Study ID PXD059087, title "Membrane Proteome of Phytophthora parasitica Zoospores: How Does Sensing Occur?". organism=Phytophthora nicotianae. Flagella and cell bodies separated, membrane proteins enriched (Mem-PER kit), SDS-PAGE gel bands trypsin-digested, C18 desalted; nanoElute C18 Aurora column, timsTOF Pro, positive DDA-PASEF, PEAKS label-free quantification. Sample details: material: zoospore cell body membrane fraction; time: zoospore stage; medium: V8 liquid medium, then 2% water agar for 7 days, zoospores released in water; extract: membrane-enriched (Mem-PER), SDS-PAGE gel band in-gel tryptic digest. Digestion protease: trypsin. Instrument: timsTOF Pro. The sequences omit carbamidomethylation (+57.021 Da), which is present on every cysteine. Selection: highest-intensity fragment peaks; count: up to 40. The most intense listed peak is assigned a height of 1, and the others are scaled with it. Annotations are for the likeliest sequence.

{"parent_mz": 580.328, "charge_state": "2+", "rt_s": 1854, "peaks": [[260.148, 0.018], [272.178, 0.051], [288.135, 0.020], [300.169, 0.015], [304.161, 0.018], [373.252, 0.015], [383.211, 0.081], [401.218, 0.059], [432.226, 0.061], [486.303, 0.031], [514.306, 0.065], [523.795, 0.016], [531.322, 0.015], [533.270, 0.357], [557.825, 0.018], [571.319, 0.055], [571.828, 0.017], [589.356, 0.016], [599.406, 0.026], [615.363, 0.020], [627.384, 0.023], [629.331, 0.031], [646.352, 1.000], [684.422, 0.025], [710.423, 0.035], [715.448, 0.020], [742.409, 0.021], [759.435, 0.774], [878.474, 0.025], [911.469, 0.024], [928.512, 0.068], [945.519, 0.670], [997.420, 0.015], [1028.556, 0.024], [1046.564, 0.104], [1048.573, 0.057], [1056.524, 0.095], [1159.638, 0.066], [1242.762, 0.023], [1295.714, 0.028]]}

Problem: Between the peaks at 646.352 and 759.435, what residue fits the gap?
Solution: The gap comes to 113.083. The residue that fits is leucine or isoleucine (L/I), residue mass 113.084.

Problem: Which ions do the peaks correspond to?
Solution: [(272.178, "internal WI-CO"), (288.135, "internal TW"), (300.169, "internal WI"), (304.161, "y2"), (383.211, "b3-H2O"), (401.218, "b3"), (432.226, "y3"), (514.306, "b4"), (523.795, "y8(2+)"), (533.270, "y4"), (571.319, "precursor-H2O(2+)"), (627.384, "b5"), (629.331, "y5-NH3"), (646.352, "y5"), (710.423, "b6-H2O"), (742.409, "y6-NH3"), (759.435, "y6"), (945.519, "y7"), (1028.556, "y8-H2O"), (1046.564, "y8")]

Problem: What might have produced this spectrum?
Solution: LTWILTQER (very strong)

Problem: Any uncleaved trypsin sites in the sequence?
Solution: Count: 0.

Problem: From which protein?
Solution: 1,3-beta-glucan synthase (L914_15783, W2MQK8), residues 1613 to 1621 (not unique: other genes encoding it, 2).